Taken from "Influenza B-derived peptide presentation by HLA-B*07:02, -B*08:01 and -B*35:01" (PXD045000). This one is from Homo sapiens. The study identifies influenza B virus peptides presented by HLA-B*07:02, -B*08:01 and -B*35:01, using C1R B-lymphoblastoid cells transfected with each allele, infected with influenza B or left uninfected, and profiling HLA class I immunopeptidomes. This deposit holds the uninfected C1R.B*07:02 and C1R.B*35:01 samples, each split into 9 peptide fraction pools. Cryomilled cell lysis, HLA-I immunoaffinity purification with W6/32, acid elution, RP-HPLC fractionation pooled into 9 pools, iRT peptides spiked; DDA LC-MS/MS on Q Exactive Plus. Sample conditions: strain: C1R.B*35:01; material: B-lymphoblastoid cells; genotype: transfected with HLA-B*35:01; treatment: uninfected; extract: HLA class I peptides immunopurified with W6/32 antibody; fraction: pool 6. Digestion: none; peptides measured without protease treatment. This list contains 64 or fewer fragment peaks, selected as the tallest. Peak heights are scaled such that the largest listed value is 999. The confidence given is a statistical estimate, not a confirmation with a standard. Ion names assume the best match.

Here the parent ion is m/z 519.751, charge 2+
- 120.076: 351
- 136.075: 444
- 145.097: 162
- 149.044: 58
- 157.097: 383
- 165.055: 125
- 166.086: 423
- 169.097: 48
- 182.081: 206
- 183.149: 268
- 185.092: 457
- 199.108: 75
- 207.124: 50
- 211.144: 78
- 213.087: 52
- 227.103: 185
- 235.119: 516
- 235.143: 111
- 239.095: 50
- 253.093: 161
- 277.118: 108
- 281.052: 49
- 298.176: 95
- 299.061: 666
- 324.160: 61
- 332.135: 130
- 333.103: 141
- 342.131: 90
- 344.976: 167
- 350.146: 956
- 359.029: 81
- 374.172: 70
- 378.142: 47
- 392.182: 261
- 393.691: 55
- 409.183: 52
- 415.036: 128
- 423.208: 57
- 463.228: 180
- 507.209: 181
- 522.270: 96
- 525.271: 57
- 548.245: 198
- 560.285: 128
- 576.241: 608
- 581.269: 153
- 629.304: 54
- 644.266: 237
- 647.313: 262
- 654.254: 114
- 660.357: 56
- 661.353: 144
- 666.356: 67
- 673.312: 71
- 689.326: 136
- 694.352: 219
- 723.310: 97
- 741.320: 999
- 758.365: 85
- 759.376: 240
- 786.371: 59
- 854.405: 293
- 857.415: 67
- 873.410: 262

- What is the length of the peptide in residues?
  Residues: 9.

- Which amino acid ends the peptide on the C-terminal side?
  Phenylalanine (F)

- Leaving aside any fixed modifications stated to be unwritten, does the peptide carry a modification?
  No, none to report.

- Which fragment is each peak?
  y1 +F 166.086
y3 +PE 392.182
y4 +D 507.209
y5 +H 644.266
y6 +P 741.320
y7 +I 854.405
b2 +SP 185.092
b3 +I 298.176
b6 +PHD 647.313
b6^2 324.160
b8 +PE 873.410
y2-H2O 277.118
y3-H2O 374.172
y6-H2O 723.310
b6-H2O 629.304
a2 157.097
int. DPE 342.131
int. PHD 350.146
int. IPHD 463.228
int. PIPHD 560.285
int. PHDPE 576.241

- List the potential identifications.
  SPIPHDPEF
Reliability: confident, 99%

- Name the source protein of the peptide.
  Forkhead box protein K1 (FOXK1, P85037), residues 445 to 453.

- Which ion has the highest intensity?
  For m/z 741.320, the assignment is y6: the last 6 residues (PHDPEF), charge 1+.

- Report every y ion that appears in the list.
  y1, y3, y4, y5, y6 and y7.